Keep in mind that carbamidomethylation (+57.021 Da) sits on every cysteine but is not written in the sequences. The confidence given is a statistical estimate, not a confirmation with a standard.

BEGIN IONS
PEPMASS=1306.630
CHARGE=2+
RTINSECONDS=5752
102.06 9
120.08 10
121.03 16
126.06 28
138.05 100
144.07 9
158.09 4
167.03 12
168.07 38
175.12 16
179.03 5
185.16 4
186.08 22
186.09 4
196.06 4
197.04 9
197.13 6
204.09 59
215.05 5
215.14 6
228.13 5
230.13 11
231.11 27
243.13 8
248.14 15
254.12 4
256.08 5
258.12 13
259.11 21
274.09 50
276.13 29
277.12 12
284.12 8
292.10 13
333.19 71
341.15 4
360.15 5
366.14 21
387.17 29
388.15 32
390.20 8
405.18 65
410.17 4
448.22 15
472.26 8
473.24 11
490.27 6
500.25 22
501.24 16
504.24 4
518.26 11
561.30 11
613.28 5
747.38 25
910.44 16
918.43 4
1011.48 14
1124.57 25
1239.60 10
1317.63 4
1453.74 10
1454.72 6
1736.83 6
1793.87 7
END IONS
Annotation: 175.12 y1 +R | 333.19 y3 +GT | 448.22 y4 +D | 561.30 y5 +I | 747.38 y6 +W | 910.44 y7 +Y | 1011.48 y8 +T | 1124.57 y9 +L | 1239.60 y10 +D | 1453.74 y12 +TL | 1793.87 y16 | 276.13 b2 +QF | 405.18 b3 +E | 518.26 b4 +I | 158.09 y1-NH3 | 258.12 b2-H2O | 259.11 b2-NH3 | 387.17 b3-H2O | 388.15 b3-NH3 | 500.25 b4-H2O | 501.24 b4-NH3 | 248.14 a2 | 490.27 a4 | 197.13 TL-H2O internal | 215.14 TL internal | 243.13 EI internal | 277.12 FE internal | 284.12 PAD internal | 341.15 N(+0.98)GPA internal | 390.20 FEI internal | 613.28 PADTLD internal | 102.06 immonium E | 120.08 immonium F
Call: QFEIVSN(+0.98)GPADTLDLTYWIDGTR [0.98]
PTMs: deamidation on N7
Molecular formula: C117H174N28O40
Calculated monoisotopic mass: 2611.2442 Da
Intensity explained: 52%
Protein: Thrombospondin-2 (THBS2, P35442)
Protein positions: 112-134
Protein's organism: Homo sapiens
Neutral mass: 2611.245 Da

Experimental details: Sample species: Homo sapiens. The sample: material: cell culture supernatant; extract: secreted protein fraction; treatment: interleukin 1-beta; method: data-dependent LC-MS/MS, Q Exactive, label-free. The digesting enzyme was trypsin. Fragment ions were generated by HCD.